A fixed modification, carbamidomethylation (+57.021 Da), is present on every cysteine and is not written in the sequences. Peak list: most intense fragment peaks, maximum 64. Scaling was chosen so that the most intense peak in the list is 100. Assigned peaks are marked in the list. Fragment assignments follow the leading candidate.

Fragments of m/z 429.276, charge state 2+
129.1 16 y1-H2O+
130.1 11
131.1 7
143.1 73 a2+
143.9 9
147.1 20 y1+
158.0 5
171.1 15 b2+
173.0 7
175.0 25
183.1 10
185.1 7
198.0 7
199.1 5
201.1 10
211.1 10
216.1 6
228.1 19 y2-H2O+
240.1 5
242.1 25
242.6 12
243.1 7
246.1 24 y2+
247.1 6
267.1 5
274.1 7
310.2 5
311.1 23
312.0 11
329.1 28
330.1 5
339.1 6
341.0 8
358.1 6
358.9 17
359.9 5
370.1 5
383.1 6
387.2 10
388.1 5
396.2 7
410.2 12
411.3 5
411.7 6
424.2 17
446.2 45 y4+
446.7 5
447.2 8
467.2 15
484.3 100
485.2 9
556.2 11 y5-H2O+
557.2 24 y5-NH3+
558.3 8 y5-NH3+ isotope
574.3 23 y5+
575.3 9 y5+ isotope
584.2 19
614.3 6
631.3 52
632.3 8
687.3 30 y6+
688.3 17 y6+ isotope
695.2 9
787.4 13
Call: GLLQSIVK, probability 99%
PTMs: none | Chemical formula: C39H72N10O11 | Share of listed intensity explained: 35% | Backbone bonds with an ion: 5 of 7 | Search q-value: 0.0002 | Protein: Uncharacterized protein (Tery_3933, Q10XR0) | Location: 143-150 | Taxon: Trichodesmium erythraeum | Measured neutral mass: 856.537 Da | Residues whose order the peaks leave open: G1-L2, S5-I6

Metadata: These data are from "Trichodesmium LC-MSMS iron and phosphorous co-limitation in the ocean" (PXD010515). Organism of origin: Trichodesmium erythraeum IMS101. Sample details: strain: IMS101. The digest was prepared with trypsin. Run on Orbitrap Fusion. Fragments were measured at unit resolution, so match them within 0.5 m/z.